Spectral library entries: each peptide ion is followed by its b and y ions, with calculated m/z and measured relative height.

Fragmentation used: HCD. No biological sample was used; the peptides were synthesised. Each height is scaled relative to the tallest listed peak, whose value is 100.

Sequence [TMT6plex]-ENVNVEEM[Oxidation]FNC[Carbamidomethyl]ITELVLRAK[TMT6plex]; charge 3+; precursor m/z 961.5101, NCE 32
#1 359.213 ... 67 "b1"
#2 376.276 ... 67 "y1"
#3 447.313 ... 67 "y2"
#4 464.829 ... 67 "y6^2"
#5 473.256 ... 33 "b2"
#6 572.324 ... 67 "b3"
#7 686.367 ... 67 "b4"
#8 785.435 ... 100 "b5"
#9 846.987 ... 33 "y12^2"
#10 914.478 ... 67 "b6"
#11 1043.521 ... 67 "b7"
#12 1158.741 ... 33 "y8"

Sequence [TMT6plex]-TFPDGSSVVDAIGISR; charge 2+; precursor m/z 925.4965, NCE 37
#1 175.119 ... 18 "y1"
#2 262.151 ... 5 "y2"
#3 331.218 ... 60 "b1"
#4 375.235 ... 2 "y3"
#5 432.257 ... 9 "y4"
#6 478.286 ... 44 "b2"
#7 545.341 ... 4 "y5"
#8 616.378 ... 100 "y6"
#9 686.857 ... 2 "y14^2"
#10 690.366 ... 34 "b4"
#11 731.405 ... 7 "y7"
#12 747.387 ... 4 "b5"
#13 760.391 ... 2 "y15^2"
#14 830.473 ... 6 "y8"
#15 834.419 ... 6 "b6"
#16 921.452 ... 10 "b7"
#17 929.541 ... 4 "y9"
#18 1016.573 ... 6 "y10"
#19 1020.520 ... 10 "b8"
#20 1103.605 ... 4 "y11"
#21 1119.588 ... 4 "b9"
#22 1160.627 ... 50 "y12"
#23 1234.615 ... 19 "b10"
#24 1275.654 ... 7 "y13"
#25 1305.652 ... 7 "b11"
#26 1372.707 ... 39 "y14"
#27 1418.736 ... 2 "b12"
#28 1475.758 ... 3 "b13"
#29 1519.775 ... 11 "y15"
#30 1675.874 ... 3 "b15"

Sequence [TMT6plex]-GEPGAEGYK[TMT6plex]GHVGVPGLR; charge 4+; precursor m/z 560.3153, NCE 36
#1 175.119 ... 23 "y1"
#2 221.642 ... 10 "y4^2"
#3 271.176 ... 2 "y5^2"
#4 287.192 ... 3 "b1"
#5 288.203 ... 1 "y2"
#6 345.224 ... 3 "y3"
#7 416.234 ... 36 "b2"
#8 417.751 ... 6 "y8^2"
#9 442.277 ... 66 "y4"
#10 446.262 ... 3 "y9^2"
#11 471.284 ... 1 "y11^3"
#12 490.291 ... 10 "y12^3"
#13 513.287 ... 1 "b3"
#14 514.609 ... 39 "b11^3"
#15 533.305 ... 4 "y13^3"
#16 541.346 ... 8 "y5"
#17 547.631 ... 11 "b12^3"
#18 556.984 ... 4 "y14^3"
#19 566.639 ... 26 "b13^3"
#20 570.308 ... 40 "b4"
#21 598.367 ... 100 "y6"
#22 599.661 ... 9 "b14^3"
#23 608.342 ... 12 "y16^3"
#24 624.891 ... 13 "y10^2"
#25 641.346 ... 36 "b5"
#26 651.019 ... 3 "b16^3"
#27 651.357 ... 4 "y17^3"
#28 674.369 ... 35 "b9^2"
#29 688.714 ... 4 "b17^3"
#30 697.436 ... 52 "y7"
#31 702.880 ... 72 "b10^2"
#32 706.422 ... 7 "y11^2"
#33 734.933 ... 29 "y12^2"
#34 770.388 ... 15 "b6"
#35 771.409 ... 22 "b11^2"
#36 799.454 ... 18 "y13^2"
#37 827.410 ... 18 "b7"
#38 834.494 ... 5 "y8"
#39 834.973 ... 5 "y14^2"
#40 849.454 ... 4 "b13^2"
#41 863.484 ... 3 "y15^2"
#42 891.516 ... 12 "y9"
#43 898.988 ... 3 "b14^2"
#44 912.010 ... 4 "y16^2"
#45 990.473 ... 4 "b8"

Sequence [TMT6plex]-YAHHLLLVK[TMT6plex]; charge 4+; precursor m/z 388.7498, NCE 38
#1 301.168 ... 3 "b3^2"
#2 369.698 ... 100 "b4^2"
#3 376.276 ... 93 "y1"
#4 393.234 ... 4 "b1"
#5 426.240 ... 37 "b5^2"
#6 464.271 ... 12 "b2"
#7 475.344 ... 22 "y2"
#8 482.782 ... 8 "b6^2"
#9 588.428 ... 2 "y3"
#10 601.330 ... 59 "b3"
#11 738.388 ... 3 "b4"

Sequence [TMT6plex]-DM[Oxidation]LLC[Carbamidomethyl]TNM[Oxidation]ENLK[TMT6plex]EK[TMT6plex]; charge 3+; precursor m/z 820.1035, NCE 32
#1 345.197 ... 67 "b1"
#2 376.276 ... 89 "y1"
#3 431.792 ... 22 "y3^2"
#4 488.334 ... 32 "y4^2"
#5 492.233 ... 20 "b2"
#6 505.318 ... 55 "y2"
#7 545.355 ... 100 "y5^2"
#8 605.317 ... 36 "b3"
#9 609.877 ... 29 "y6^2"
#10 683.394 ... 14 "y7^2"
#11 718.401 ... 50 "b4"
#12 740.416 ... 24 "y8^2"
#13 790.940 ... 16 "y9^2"
#14 862.576 ... 45 "y3"
#15 870.955 ... 37 "y10^2"
#16 878.431 ... 22 "b5"
#17 927.497 ... 28 "y11^2"
#18 977.496 ... 18 "b12^2"
#19 979.479 ... 16 "b6"
#20 984.039 ... 25 "y12^2"
#21 1042.017 ... 18 "b13^2"
#22 1057.557 ... 13 "y13^2"
#23 1089.703 ... 26 "y5"
#24 1093.522 ... 18 "b7"
#25 1218.746 ... 16 "y6"
#26 1369.600 ... 7 "b9"

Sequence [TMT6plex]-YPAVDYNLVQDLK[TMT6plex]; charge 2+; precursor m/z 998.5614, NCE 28
#1 376.276 ... 21 "y1"
#2 393.234 ... 100 "b1"
#3 489.360 ... 54 "y2"
#4 561.323 ... 8 "b3"
#5 604.387 ... 8 "y3"
#6 660.392 ... 12 "b4"
#7 732.445 ... 12 "y4"
#8 775.419 ... 25 "b5"
#9 802.448 ... 17 "y12^2"
#10 831.514 ... 8 "y5"
#11 1221.704 ... 8 "y8"
#12 1336.731 ... 4 "y9"
#13 1507.763 ... 4 "b11"
#14 1603.889 ... 8 "y12"

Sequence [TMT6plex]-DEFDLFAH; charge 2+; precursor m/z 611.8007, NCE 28
#1 156.077 ... 100 "y1"
#2 227.114 ... 27 "y2"
#3 345.197 ... 2 "b1"
#4 374.182 ... 6 "y3"
#5 474.240 ... 3 "b2"
#6 487.266 ... 8 "y4"
#7 621.308 ... 3 "b3"
#8 736.335 ... 40 "b4"
#9 849.419 ... 44 "b5"
#10 996.488 ... 48 "b6"
#11 1067.525 ... 71 "b7"

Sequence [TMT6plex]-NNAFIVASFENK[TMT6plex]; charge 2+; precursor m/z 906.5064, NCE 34
#1 344.213 ... 36 "b1"
#2 376.276 ... 37 "y1"
#3 458.256 ... 49 "b2"
#4 490.319 ... 55 "y2"
#5 529.293 ... 69 "b3"
#6 619.361 ... 27 "y3"
#7 676.362 ... 100 "b4"
#8 766.430 ... 23 "y4"
#9 789.446 ... 89 "b5"
#10 853.462 ... 55 "y5"
#11 888.514 ... 69 "b6"
#12 924.499 ... 81 "y6"
#13 959.551 ... 40 "b7"
#14 1023.567 ... 63 "y7"
#15 1046.583 ... 15 "b8"
#16 1136.651 ... 36 "y8"
#17 1193.652 ... 3 "b9"
#18 1283.720 ... 29 "y9"
#19 1322.694 ... 14 "b10"
#20 1354.757 ... 12 "y10"
#21 1436.737 ... 6 "b11"

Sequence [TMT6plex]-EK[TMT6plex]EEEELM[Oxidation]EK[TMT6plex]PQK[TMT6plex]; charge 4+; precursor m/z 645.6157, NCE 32
#1 301.197 ... 8 "y3^2"
#2 358.739 ... 10 "b2^2"
#3 359.213 ... 10 "b1"
#4 376.276 ... 20 "y1"
#5 423.260 ... 37 "b3^2"
#6 479.826 ... 46 "y4^2"
#7 487.782 ... 34 "b4^2"
#8 504.334 ... 7 "y2"
#9 544.347 ... 19 "y5^2"
#10 552.303 ... 31 "b5^2"
#11 601.387 ... 100 "y3"
#12 616.824 ... 63 "b6^2"
#13 617.865 ... 12 "y6^2"
#14 660.359 ... 53 "b10^3"
#15 673.366 ... 32 "b7^2"
#16 674.407 ... 15 "y7^2"
#17 735.396 ... 10 "b12^3"
#18 738.928 ... 8 "y8^2"
#19 741.083 ... 7 "y12^3"
#20 746.884 ... 10 "b8^2"
#21 803.450 ... 24 "y9^2"
#22 811.405 ... 17 "b9^2"
#23 867.971 ... 8 "y10^2"
#24 932.492 ... 3 "y11^2"
#25 990.034 ... 3 "b10^2"
#26 1102.590 ... 8 "b12^2"
#27 1103.599 ... 5 "b5"
#28 1232.641 ... 3 "b6"
#29 1345.725 ... 2 "b7"

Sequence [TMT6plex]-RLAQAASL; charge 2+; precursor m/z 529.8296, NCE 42
#1 132.102 ... 44 "y1"
#2 219.134 ... 74 "y2"
#3 290.171 ... 2 "y3"
#4 349.729 ... 98 "b4^2"
#5 385.248 ... 100 "b5^2"
#6 386.271 ... 16 "b1"
#7 420.766 ... 66 "b6^2"
#8 464.282 ... 28 "b7^2"
#9 499.355 ... 3 "b2"
#10 570.393 ... 24 "b3"
#11 698.451 ... 31 "b4"
#12 769.488 ... 27 "b5"
#13 840.525 ... 13 "b6"
#14 927.557 ... 3 "b7"

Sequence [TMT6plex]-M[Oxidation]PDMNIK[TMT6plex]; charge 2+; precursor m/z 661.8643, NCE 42
#1 376.276 ... 100 "y1"
#2 377.206 ... 35 "b1"
#3 473.765 ... 4 "y6^2"
#4 474.258 ... 1 "b2"
#5 489.360 ... 30 "y2"
#6 589.285 ... 6 "b3"
#7 603.403 ... 22 "y3"
#8 720.326 ... 1 "b4"
#9 734.443 ... 44 "y4"
#10 834.369 ... 2 "b5"
#11 849.470 ... 8 "y5"
#12 946.523 ... 44 "y6"

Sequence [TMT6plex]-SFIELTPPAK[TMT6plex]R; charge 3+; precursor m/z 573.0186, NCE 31
#1 175.119 ... 27 "y1"
#2 317.202 ... 15 "b1"
#3 350.737 ... 2 "y4^2"
#4 399.263 ... 84 "y5^2"
#5 449.787 ... 9 "y6^2"
#6 464.271 ... 17 "b2"
#7 506.329 ... 70 "y7^2"
#8 570.851 ... 7 "y8^2"
#9 577.355 ... 24 "b3"
#10 627.393 ... 10 "y9^2"
#11 700.467 ... 15 "y4"
#12 700.927 ... 15 "y10^2"
#13 706.397 ... 100 "b4"
#14 771.968 ... 32 "b10^2"
#15 797.519 ... 58 "y5"
#16 819.481 ... 35 "b5"
#17 898.567 ... 13 "y6"
#18 920.529 ... 44 "b6"
#19 1011.651 ... 4 "y7"
#20 1140.694 ... 4 "y8"

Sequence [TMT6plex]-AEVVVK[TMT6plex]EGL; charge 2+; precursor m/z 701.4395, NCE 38
#1 301.207 ... 55 "b1"
#2 430.250 ... 100 "b2"
#3 529.318 ... 83 "b3"
#4 542.860 ... 61 "b6^2"
#5 607.381 ... 75 "b7^2"
#6 628.387 ... 97 "b4"
#7 635.892 ... 44 "b8^2"
#8 675.424 ... 58 "y4"
#9 727.455 ... 72 "b5"
#10 774.492 ... 54 "y5"
#11 873.561 ... 43 "y6"
#12 972.629 ... 27 "y7"
#13 1101.672 ... 32 "y8"

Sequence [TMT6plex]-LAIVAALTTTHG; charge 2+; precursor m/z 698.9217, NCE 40
#1 213.098 ... 94 "y2"
#2 314.146 ... 20 "y3"
#3 343.254 ... 28 "b1"
#4 414.291 ... 49 "b2"
#5 415.194 ... 4 "y4"
#6 516.241 ... 5 "y5"
#7 527.375 ... 66 "b3"
#8 626.444 ... 63 "b4"
#9 697.481 ... 75 "b5"
#10 768.518 ... 100 "b6"
#11 881.602 ... 28 "b7"
#12 982.650 ... 8 "b8"